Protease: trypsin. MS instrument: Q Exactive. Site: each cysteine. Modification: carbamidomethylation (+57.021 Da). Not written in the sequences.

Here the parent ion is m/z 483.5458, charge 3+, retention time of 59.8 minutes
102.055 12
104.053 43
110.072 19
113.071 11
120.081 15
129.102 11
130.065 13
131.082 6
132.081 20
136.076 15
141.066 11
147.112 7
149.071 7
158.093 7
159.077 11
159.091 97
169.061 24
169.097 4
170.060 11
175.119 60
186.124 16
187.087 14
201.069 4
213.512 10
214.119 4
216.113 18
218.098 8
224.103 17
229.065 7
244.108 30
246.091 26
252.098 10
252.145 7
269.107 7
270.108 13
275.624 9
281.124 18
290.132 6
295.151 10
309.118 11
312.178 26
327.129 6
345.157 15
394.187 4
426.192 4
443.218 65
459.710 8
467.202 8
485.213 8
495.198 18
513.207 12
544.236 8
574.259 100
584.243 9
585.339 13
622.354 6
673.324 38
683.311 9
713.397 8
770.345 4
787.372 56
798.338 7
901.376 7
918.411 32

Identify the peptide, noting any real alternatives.
EGTGWMNVMMHR
Match probability: 99%
Close rivals: none in contention

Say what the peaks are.
a1	102.055
imm M	104.053
imm H	110.072
y1-NH3	158.093
a2	159.077
imm W	159.091
b2-H2O	169.061
y1	175.119
NV-CO internal	186.124
NV internal	214.119
GW-CO internal	216.113
MN-CO internal	218.098
GW internal	244.108
MN internal	246.091
MH internal	269.107
b3-H2O	270.108
y2-NH3	295.151
y2	312.178
b4-H2O	327.129
TGW internal	345.157
y6++	394.187
y3-NH3	426.192
y3	443.218
y7++	459.710
b5-H2O	513.207
y8-NH3++	544.236
y4	574.259
y5	673.324
y6-NH3	770.345
y6	787.372
y7-NH3	901.376
y7	918.411

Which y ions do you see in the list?
y1, y2, y3, y4, y5, y6 and y7.

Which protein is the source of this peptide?
NADH dehydrogenase [ubiquinone] flavoprotein 1, mitochondrial (DPMN_073525, A0A9D4BZA5), residues 359 to 370.